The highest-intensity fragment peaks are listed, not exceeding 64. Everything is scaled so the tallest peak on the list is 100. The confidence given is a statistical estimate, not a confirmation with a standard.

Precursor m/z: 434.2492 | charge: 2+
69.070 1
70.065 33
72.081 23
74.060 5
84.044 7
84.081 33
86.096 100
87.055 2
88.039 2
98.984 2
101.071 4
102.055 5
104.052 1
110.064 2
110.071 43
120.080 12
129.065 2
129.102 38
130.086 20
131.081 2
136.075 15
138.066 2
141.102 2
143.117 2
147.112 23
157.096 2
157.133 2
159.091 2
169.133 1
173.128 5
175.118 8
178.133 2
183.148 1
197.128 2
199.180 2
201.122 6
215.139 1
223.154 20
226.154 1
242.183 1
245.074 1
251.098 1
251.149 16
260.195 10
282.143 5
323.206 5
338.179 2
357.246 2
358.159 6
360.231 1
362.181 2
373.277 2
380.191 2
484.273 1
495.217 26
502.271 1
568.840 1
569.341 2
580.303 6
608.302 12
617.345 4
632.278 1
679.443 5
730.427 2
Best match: HIEDILK
Match confidence: good
Monoisotopic mass: 866.4862 Da
Precursor mass error: -2.7 ppm
Share of listed intensity explained: 69%
Measured neutral mass: 866.484 Da
Residues whose order the peaks leave open: none
Annotated peaks:
| m/z | ion |
|---|---|
| 84.044 | immonium E-18 |
| 84.081 | immonium K-17 |
| 86.096 | immonium L/I |
| 88.039 | immonium D |
| 102.055 | immonium E |
| 110.071 | immonium H |
| 129.102 | y1-18 |
| 130.086 | y1-17 |
| 147.112 | y1 |
| 223.154 | a2 |
| 242.183 | y2-18 |
| 245.074 | int(ED) |
| 251.149 | b2 |
| 260.195 | y2 |
| 358.159 | int(IED) |
| 362.181 | b3-18 |
| 373.277 | y3 |
| 380.191 | b3 |
| 495.217 | b4 |
| 580.303 | a5 |
| 608.302 | b5 |
| 617.345 | y5 |
| 730.427 | y6 |

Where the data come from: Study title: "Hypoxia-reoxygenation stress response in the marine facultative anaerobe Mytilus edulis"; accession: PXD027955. The material is from Mytilus edulis. Conditions of this sample: material: digestive gland mitochondria; extract: phosphoprotein enrichment; treatment: normoxic control. Proteins were digested with trypsin. Run on Q Exactive.